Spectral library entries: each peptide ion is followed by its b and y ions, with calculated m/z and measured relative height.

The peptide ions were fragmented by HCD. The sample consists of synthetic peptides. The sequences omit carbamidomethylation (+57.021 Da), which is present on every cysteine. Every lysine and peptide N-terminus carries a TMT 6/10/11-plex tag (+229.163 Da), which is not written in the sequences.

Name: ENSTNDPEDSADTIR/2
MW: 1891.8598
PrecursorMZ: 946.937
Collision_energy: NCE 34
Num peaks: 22
175.119 170 y(1)
288.203 40 y(2)
359.213 170 b(1)
389.251 410 y(3)
473.256 90 b(2)
504.278 30 y(4)
560.288 60 b(3)
575.315 20 y(5)
661.335 60 b(4)
662.347 440 y(6)
775.378 70 b(5)
777.374 70 y(7)
890.405 999 b(6)
1003.469 809 y(9)
1116.501 30 b(8)
1118.496 20 y(10)
1231.528 90 b(9)
1232.539 40 y(11)
1333.587 10 y(12)
1420.619 10 y(13)
1504.624 30 b(12)
1534.662 20 y(14)

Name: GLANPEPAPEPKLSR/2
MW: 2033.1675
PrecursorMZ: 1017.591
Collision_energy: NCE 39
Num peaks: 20
175.119 190 y(1)
262.151 60 y(2)
287.192 899 b(1)
375.235 40 y(3)
400.276 949 b(2)
471.313 669 b(3)
528.324 90 y(7)++
585.356 999 b(4)
612.369 80 y(9)++
682.409 130 b(5)
829.546 899 y(5)
979.541 50 b(8)
1055.641 190 y(7)
1126.678 90 y(8)
1223.731 689 y(9)
1352.774 60 y(10)
1449.826 320 y(11)
1563.869 90 y(12)
1634.906 80 y(13)
1860.063 70 b(14)

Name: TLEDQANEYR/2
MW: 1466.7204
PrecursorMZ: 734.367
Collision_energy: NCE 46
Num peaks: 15
175.119 999 y(1)
331.218 490 b(1)
338.182 410 y(2)
444.302 340 b(2)
467.225 70 y(3)
573.345 400 b(3)
581.268 60 y(4)
652.305 70 y(5)
688.371 749 b(4)
780.363 280 y(6)
816.430 260 b(5)
887.467 90 b(6)
895.390 50 y(7)
1001.510 40 b(7)
1024.433 50 y(8)

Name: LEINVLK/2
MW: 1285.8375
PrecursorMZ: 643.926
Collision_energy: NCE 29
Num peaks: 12
343.254 749 b(1)
376.276 874 y(1)
472.297 999 b(2)
489.360 749 y(2)
585.381 624 b(3)
588.428 375 y(3)
699.424 375 b(4)
702.471 874 y(4)
798.492 624 b(5)
815.555 624 y(5)
911.576 500 b(6)
944.598 624 y(6)

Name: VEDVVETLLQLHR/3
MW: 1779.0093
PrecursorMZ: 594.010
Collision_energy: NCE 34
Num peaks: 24
175.119 230 y(1)
277.164 20 y(4)++
312.178 190 y(2)
329.239 30 b(1)
333.706 110 y(5)++
390.248 60 y(6)++
425.262 280 y(3)
440.772 80 y(7)++
458.281 40 b(2)
505.293 50 y(8)++
553.320 549 y(4)
554.827 20 y(9)++
573.308 599 b(3)
666.405 669 y(5)
672.377 999 b(4)
771.445 440 b(5)
779.489 210 y(6)
880.536 250 y(7)
900.488 210 b(6)
1001.535 130 b(7)
1009.579 220 y(8)
1108.647 30 y(9)
1114.619 40 b(8)
1227.703 20 b(9)

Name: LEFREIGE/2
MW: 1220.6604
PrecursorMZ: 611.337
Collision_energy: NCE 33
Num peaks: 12
148.060 200 y(1)
205.082 599 y(2)
318.166 110 y(3)
343.254 430 b(1)
388.237 529 b(4)++
452.758 619 b(5)++
472.297 999 b(2)
509.300 300 b(6)++
537.811 340 b(7)++
619.365 330 b(3)
750.378 819 y(6)
879.421 360 y(7)

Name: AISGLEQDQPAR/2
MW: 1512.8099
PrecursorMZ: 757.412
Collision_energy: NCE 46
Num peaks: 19
175.119 669 y(1)
246.156 60 y(2)
301.207 999 b(1)
343.209 310 y(3)
414.291 350 b(2)
471.267 589 y(4)
501.323 250 b(3)
558.345 639 b(4)
586.294 30 y(5)
671.429 330 b(5)
714.353 90 y(6)
800.472 200 b(6)
843.396 30 y(7)
928.530 30 b(7)
956.480 20 y(8)
1013.501 30 y(9)
1043.557 100 b(8)
1100.533 60 y(10)
1213.617 30 y(11)

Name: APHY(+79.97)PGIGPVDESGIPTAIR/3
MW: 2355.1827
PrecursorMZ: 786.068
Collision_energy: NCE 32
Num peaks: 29
175.119 210 y(1)
268.163 140 b(3)++
301.207 150 b(1)
389.678 629 b(4)++
466.715 729 b(6)++
523.257 629 b(7)++
535.319 380 b(3)
551.768 999 b(8)++
557.341 889 y(5)
600.294 80 b(9)++
627.838 200 y(12)++
649.828 220 b(10)++
656.349 120 y(13)++
670.425 90 y(6)
707.342 340 b(11)++
727.446 250 y(7)
771.863 120 b(12)++
778.349 500 b(4)
789.928 559 y(16)++
814.478 549 y(8)
843.890 170 b(14)++
932.423 120 b(6)
943.521 380 y(9)
1045.507 280 b(7)
1058.548 649 y(10)
1102.528 250 b(8)
1157.616 150 y(11)
1254.669 350 y(12)
1311.690 529 y(13)

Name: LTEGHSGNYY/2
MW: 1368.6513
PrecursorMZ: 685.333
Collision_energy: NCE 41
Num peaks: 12
182.081 20 y(1)
343.254 130 b(1)
345.145 20 y(2)
384.216 200 b(5)++
427.732 110 b(6)++
444.302 120 b(2)
456.243 90 b(7)++
513.264 50 b(8)++
573.345 330 b(3)
630.366 999 b(4)
767.425 70 b(5)
854.457 10 b(6)

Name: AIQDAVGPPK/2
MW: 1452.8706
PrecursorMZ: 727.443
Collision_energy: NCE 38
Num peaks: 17
301.207 529 b(1)
376.276 260 y(1)
414.291 320 b(2)
473.328 210 y(2)
542.350 200 b(3)
570.381 569 y(3)
627.403 999 y(4)
657.377 849 b(4)
726.471 190 y(5)
728.414 559 b(5)
797.508 280 y(6)
827.482 380 b(6)
884.504 370 b(7)
912.535 120 y(7)
981.557 20 b(8)
1040.594 110 y(8)
1153.678 80 y(9)

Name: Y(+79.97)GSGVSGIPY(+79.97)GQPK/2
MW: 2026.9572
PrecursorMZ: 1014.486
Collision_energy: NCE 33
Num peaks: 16
376.276 170 y(1)
473.200 150 b(1)
473.328 999 y(2)
530.221 50 b(2)
601.387 60 y(3)
617.253 40 b(3)
658.409 120 y(4)
674.275 40 b(4)
773.343 220 b(5)
860.375 60 b(6)
917.397 170 b(7)
998.491 929 y(6)
1030.481 849 b(8)
1168.596 90 y(8)
1255.629 90 y(9)
1555.643 170 b(12)

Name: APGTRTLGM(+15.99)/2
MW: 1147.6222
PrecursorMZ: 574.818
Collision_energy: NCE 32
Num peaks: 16
166.053 120 y(1)
223.075 190 y(2)
301.207 999 b(1)
336.159 30 y(3)
356.719 140 b(5)++
407.243 60 b(6)++
424.718 40 y(8)++
437.206 20 y(4)
455.282 40 b(3)
463.785 80 b(7)++
492.295 290 b(8)++
556.329 70 b(4)
712.430 20 b(5)
751.377 30 y(7)
848.429 789 y(8)
983.584 20 b(8)

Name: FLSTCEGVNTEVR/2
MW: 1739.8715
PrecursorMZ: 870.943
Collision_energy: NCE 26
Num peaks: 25
175.119 529 y(1)
274.187 999 y(2)
377.239 859 b(1)
403.230 60 y(3)
490.323 659 b(2)
504.278 80 y(4)
577.355 300 b(3)
618.321 120 y(5)
678.402 170 b(4)
682.827 10 y(12)++
717.389 30 y(6)
774.410 529 y(7)
838.433 230 b(5)
903.453 130 y(8)
967.476 400 b(6)
1024.497 180 b(7)
1063.484 210 y(9)
1123.566 290 b(8)
1164.531 250 y(10)
1237.608 130 b(9)
1251.563 619 y(11)
1338.656 60 b(10)
1364.647 539 y(12)
1467.699 410 b(11)
1566.767 160 b(12)